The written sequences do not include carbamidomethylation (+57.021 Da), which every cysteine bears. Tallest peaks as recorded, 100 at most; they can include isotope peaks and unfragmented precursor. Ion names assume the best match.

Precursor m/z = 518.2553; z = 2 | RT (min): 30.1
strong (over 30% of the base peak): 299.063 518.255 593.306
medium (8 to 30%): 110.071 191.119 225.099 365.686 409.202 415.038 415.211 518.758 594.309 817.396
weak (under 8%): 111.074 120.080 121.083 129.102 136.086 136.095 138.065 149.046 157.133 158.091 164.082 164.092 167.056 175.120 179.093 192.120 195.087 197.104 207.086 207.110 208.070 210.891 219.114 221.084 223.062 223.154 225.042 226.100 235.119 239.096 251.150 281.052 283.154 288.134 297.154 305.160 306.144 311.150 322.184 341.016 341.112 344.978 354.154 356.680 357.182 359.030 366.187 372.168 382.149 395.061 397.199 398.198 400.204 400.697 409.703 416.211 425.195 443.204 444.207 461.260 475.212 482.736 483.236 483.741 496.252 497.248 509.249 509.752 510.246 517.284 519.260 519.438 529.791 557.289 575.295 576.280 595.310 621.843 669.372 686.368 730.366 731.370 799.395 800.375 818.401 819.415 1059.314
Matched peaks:
  110.071 Imm-H
  111.074 Imm-H isotope
  120.080 Imm-F
  121.083 Imm-F isotope
  158.091 y1-NH3
  175.120 y1
  191.119 a2
  192.120 a2 isotope
  197.104 internal SH-CO
  207.086 internal SH-H2O
  219.114 b2
  225.099 internal SH
  226.100 internal SH isotope
  235.119 internal HP
  288.134 b3-H2O
  297.154 y5++
  305.160 y2-NH3
  306.144 b3
  322.184 y2
  354.154 internal FSH-H2O
  356.680 y6-H2O++
  357.182 y6-H2O++ isotope
  365.686 y6++
  366.187 y6++ isotope
  372.168 internal FSH
  409.202 y7++
  409.703 y7++ isotope
  415.211 a4
  416.211 a4 isotope
  425.195 b4-H2O
  443.204 b4
  444.207 b4 isotope
  482.736 y8++
  483.236 y8++ isotope
  483.741 y8++ 2nd isotope
  496.252 y4
  509.249 parent-H2O++
  509.752 parent-H2O++ isotope
  518.255 parent++
  518.758 parent++ isotope
  519.260 parent++ 2nd isotope
  575.295 y5-H2O
  576.280 y5-NH3
  593.306 y5
  594.309 y5 isotope
  595.310 y5 2nd isotope
  730.366 y6
  731.370 y6 isotope
  799.395 y7-H2O
  800.375 y7-NH3
  817.396 y7
  818.401 y7 isotope
Matches:
1. AFSHPSSFR	confident, 99%
Formula: C47H66N14O13 | Theoretical neutral mass: 1034.4934 Da | Share of listed intensity explained: 75% | Cleavages seen: 7 of 8 | Species: Homo sapiens

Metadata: Origin (species): Homo sapiens. The peptides result from digestion with trypsin. The method of fragmentation was HCD.